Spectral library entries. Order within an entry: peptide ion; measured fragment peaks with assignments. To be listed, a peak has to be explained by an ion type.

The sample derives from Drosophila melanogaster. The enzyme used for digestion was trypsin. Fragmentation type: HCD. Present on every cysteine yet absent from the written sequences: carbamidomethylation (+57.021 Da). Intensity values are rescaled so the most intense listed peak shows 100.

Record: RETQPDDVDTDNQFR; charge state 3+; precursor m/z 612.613
101.072	10	imm(Q)
102.056	17	imm(E)
120.081	28	imm(F)
175.120	30	y1
322.188	12	y2
328.116	35	internal-PDD
487.264	14	a4
515.260	89	b4
542.213	10	internal-PDDVD
564.290	31	y4
679.318	17	y5
727.335	13	b6
780.368	38	y6
842.368	100	b7
877.381	17	y7-H2O
895.395	68	y7
1109.495	9	y9
Estimated probability: 0.99

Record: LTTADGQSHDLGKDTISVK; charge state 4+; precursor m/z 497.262
101.072	13	imm(Q)
110.072	30	imm(H)
129.103	100	y1-H2O
130.087	66	y1-NH3
147.114	74	y1
187.145	47	a2
197.129	14	b2-H2O
215.139	23	b2
333.214	15	y3
650.352	10	y12^2
662.374	9	y6
742.891	23	y14^2
800.404	32	y15^2
835.925	25	y16^2
847.489	11	y8
1075.605	10	y10
Estimated probability: 0.99